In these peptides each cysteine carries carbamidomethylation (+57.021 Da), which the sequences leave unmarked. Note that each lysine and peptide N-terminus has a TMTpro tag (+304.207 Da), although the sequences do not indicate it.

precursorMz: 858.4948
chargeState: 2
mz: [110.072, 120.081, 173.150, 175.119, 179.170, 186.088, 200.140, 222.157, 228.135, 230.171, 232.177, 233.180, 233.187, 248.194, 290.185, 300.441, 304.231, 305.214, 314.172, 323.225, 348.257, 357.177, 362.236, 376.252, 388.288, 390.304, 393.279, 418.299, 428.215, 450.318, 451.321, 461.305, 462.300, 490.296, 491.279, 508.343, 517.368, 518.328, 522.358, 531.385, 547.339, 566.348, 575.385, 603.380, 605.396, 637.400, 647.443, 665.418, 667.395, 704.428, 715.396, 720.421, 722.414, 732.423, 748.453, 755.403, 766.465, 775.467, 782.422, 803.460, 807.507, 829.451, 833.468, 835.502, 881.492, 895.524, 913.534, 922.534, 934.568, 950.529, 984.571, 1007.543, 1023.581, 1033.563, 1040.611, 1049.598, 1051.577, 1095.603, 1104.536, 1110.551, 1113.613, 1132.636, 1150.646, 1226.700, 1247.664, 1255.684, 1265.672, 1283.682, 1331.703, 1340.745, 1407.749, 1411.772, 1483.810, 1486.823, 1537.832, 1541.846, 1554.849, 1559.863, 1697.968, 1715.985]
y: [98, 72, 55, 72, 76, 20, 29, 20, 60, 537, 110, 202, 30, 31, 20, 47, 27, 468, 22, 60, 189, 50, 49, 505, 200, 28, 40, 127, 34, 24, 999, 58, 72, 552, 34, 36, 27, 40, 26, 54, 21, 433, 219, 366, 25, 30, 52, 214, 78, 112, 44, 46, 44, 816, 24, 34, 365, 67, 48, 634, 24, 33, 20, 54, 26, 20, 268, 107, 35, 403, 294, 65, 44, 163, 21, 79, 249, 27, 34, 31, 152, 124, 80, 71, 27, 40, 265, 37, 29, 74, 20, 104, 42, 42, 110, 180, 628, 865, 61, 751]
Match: ANLEAFTVDK
Probability: 99%
Close rivals: none found
Monoisotopic mass: 1714.9751 Da; Precursor mass error: -0.0 ppm; Intensity explained: 65%; Bond coverage: 9 of 9; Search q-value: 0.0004; From protein: Kinesin-1 heavy chain (KIF5B, P33176); Protein's organism: Homo sapiens; Residues the ladder does not order: none
Marked peaks: 120.081 (imm F); 200.140 (NL-CO internal); 228.135 (NL internal); 305.214 (cleaved tag); 314.172 (LEA internal); 348.257 (a1); 357.177 (NLE internal); 376.252 (b1); 428.215 (NLEA internal); 451.321 (y1); 462.300 (a2); 490.296 (b2); 566.348 (y2); 575.385 (a3); 603.380 (b3); 665.418 (y3); 704.428 (a4); 715.396 (b4-NH3); 732.423 (b4); 748.453 (y4-H2O); 766.465 (y4); 775.467 (a5); 803.460 (b5); 895.524 (y5-H2O); 913.534 (y5); 922.534 (a6); 950.529 (b6); 984.571 (y6); 1023.581 (a7); 1033.563 (b7-H2O); 1051.577 (b7); 1095.603 (y7-H2O); 1113.613 (y7); 1132.636 (b8-H2O); 1150.646 (b8); 1226.700 (y8); 1247.664 (b9-H2O); 1265.672 (b9); 1340.745 (y9); 1715.985 (parent)

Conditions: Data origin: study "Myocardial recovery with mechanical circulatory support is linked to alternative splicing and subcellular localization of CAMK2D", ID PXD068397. The sample under study is from Homo sapiens. Digestion was done with trypsin. The mass spectrometer used for acquisition was Q Exactive HF-X. Fragment peaks have been charge-reduced to 1+ wherever their charge could be determined.